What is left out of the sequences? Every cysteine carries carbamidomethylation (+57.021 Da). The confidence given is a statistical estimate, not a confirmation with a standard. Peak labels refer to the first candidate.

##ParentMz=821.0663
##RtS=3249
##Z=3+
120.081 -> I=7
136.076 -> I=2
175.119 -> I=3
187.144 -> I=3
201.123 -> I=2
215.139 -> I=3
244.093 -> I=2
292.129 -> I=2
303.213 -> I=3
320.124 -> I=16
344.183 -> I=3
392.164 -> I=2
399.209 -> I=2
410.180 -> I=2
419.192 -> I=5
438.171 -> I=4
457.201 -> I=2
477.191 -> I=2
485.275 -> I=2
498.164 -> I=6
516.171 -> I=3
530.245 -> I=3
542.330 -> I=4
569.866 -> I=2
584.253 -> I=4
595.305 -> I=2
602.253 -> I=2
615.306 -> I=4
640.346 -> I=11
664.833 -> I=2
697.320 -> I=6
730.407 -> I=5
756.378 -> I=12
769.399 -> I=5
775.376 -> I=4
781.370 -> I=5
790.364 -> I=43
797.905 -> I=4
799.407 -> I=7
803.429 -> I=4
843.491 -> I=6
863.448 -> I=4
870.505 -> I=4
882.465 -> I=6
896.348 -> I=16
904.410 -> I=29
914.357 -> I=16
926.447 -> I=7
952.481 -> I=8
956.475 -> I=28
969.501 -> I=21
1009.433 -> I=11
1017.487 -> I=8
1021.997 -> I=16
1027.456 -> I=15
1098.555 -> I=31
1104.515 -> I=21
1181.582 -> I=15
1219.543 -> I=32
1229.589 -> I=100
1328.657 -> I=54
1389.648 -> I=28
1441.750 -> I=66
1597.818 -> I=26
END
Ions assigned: Imm-F = 120.081 | y1 = 175.119 | int(SL) = 201.123 | int(GEG) = 244.093 | a3 = 292.129 | y2 = 303.213 | b3 = 320.124 | b4 = 419.192 | y4-H2O = 485.275 | y10 2+ = 615.306 | y5 = 640.346 | y11 2+ = 664.833 | y6 = 769.399 | y14 2+ = 799.407 | y16 2+ = 863.448 | y7 = 882.465 | y8-NH3 = 952.481 | y18 2+ = 956.475 | y8 = 969.501 | y19 2+ = 1021.997 | y9 = 1098.555 | y10 = 1229.589 | y11 = 1328.657 | y12 = 1441.750 | y14 = 1597.818
Best match: DGFVMGEGAGVLVMESLEHAEKR (confident)
PTMs: none
Elemental formula: C105H169N29O35S2
Calculated mass: 2460.1777 Da
Error: -0.3 ppm
Bonds covered: 15 of 22
Protein: 3-oxoacyl-[acyl-carrier-protein] synthase (PPAR00522_LOCUS16765, A0A7S0V9B0)
Measured neutral mass: 2460.177 Da
Stretches of unproven order: D1-F3, G6-E7, G8-A9, G10-V11, H19-E21

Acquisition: The sample comes from Polytomella sp. SAG 198.80. Experimental condition: strain: SAG 198.80; material: cells; medium: HAP medium with acetate (1 gC/L); time: exponential growth phase. Protease for the digest: trypsin. Which instrument? Q Exactive HF.